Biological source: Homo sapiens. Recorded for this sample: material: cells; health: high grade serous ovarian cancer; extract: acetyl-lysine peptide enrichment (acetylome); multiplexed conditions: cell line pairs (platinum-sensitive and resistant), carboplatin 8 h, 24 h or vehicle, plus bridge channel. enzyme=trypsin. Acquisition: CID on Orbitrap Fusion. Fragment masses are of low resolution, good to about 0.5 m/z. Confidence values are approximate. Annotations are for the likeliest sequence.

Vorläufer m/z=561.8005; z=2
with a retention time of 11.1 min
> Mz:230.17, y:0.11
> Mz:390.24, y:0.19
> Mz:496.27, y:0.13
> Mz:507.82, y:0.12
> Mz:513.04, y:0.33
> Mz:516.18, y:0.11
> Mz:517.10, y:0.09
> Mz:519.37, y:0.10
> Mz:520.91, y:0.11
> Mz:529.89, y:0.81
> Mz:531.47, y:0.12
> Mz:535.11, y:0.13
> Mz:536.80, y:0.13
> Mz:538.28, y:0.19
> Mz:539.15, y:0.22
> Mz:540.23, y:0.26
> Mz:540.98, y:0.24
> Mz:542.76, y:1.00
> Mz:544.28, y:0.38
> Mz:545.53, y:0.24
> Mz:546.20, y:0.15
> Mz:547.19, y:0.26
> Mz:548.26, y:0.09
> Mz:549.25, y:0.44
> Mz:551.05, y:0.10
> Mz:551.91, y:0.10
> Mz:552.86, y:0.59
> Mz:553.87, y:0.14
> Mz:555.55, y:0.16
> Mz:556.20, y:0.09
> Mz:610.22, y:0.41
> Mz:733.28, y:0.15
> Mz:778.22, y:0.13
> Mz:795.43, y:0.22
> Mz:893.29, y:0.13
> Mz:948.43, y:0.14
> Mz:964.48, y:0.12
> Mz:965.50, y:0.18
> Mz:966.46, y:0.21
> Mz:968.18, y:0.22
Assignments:
y4: 513.04
y6 +GY: 733.28
b1 +[+229.1629]-C[+57.0215]: 390.24
b3 +GY: 610.22
b5 +PA: 778.22
b6 +K[+42.0106]: 948.43
y4-NH3: 496.27
p-H2O^2+: 552.86
Candidate: [+229.1629]-C[+57.0215]GYPAK[+42.0106]R
Assignment confidence: probable
Mods: a TMT 6/10/11-plex tag on the N-terminus, carbamidomethylation on C1 and acetylation on K6
Calculated mass: 1121.5855 Da
Precursor error: +0.9 ppm
Intensity explained: 23%
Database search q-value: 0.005
Protein: Large ribosomal subunit protein eL37 (RPL37, P61927)
Protein positions: 37-43
Protein's organism: Homo sapiens
Stretches of unproven order: G2-Y3, P4-A5